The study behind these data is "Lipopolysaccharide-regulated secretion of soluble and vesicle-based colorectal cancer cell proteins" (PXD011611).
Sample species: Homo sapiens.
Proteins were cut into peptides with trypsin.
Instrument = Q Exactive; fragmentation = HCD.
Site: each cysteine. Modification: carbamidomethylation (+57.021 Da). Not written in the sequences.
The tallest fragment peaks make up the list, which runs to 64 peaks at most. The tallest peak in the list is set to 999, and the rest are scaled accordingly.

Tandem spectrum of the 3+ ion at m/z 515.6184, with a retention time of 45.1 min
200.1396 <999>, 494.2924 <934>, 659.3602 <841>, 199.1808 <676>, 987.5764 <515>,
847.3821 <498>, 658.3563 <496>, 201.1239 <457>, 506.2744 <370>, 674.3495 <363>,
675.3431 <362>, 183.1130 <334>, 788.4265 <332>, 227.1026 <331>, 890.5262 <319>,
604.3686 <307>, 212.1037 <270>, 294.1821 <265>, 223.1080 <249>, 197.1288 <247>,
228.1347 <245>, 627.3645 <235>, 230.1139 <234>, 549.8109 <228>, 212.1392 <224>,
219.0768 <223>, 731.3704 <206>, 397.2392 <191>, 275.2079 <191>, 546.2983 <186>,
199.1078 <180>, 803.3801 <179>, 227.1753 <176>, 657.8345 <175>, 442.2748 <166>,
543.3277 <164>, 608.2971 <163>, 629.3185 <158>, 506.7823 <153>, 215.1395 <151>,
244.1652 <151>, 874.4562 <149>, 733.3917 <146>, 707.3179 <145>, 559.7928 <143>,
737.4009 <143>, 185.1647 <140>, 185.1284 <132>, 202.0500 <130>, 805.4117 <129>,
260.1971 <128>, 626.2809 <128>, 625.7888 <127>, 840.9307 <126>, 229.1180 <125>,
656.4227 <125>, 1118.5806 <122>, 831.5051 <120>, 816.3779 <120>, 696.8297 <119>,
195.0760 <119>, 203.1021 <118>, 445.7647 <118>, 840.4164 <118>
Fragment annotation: 275.21 (y2) | 604.37 (y5) | 831.51 (y7) | 659.36 (y11++) | 228.13 (b2) | 627.36 (y11-CH4SO++) | 200.14 (a2)
Sequences that fit: {"NLPEIM(ox)NITEVKK": 0.90}
Theoretical neutral mass: 1543.8280 Da | Share of listed intensity explained: 18% | Bond coverage: 4 of 12 | Source protein: EKC/KEOPS complex subunit TPRKB (TPRKB, Q9Y3C4) | Location: 135-147 | Taxon: Homo sapiens | Neutral mass: 1543.833 Da